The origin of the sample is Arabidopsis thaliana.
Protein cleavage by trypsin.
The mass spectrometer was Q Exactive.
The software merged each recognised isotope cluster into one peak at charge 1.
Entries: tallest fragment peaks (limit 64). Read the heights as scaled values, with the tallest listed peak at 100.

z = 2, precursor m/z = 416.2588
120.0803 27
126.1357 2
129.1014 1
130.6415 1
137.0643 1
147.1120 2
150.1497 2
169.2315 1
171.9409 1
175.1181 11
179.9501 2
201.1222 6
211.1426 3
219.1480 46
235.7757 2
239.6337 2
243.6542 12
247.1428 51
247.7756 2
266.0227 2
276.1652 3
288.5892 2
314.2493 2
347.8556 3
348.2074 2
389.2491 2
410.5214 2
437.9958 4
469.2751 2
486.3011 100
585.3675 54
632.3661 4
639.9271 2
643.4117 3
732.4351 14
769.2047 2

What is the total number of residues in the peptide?
7 residues long.

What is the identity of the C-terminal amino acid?
The residue is arginine (R).

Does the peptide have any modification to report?
No, none.

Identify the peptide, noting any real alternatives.
VFVPLTR - highly likely, 90% / VFVPITR - less likely, 10%

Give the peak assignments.
175.1181: y_1, 276.1652: y_2, 389.2491: y_3, 486.3011: y_4, 243.6542: y_4^2+, 585.3675: y_5, 732.4351: y_6, 247.1428: b_2, 469.2751: y_4-NH3, 219.1480: a_2, 211.1426: internal PL, 120.0803: immonium F

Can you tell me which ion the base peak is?
Ion: y_4. m/z: 486.3011. Corresponds to the last 4 residues (PLTR), charge 1+.

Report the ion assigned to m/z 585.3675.
That's y_5 at m/z 585.3675, in other words the last 5 residues (VPLTR), charge 1+.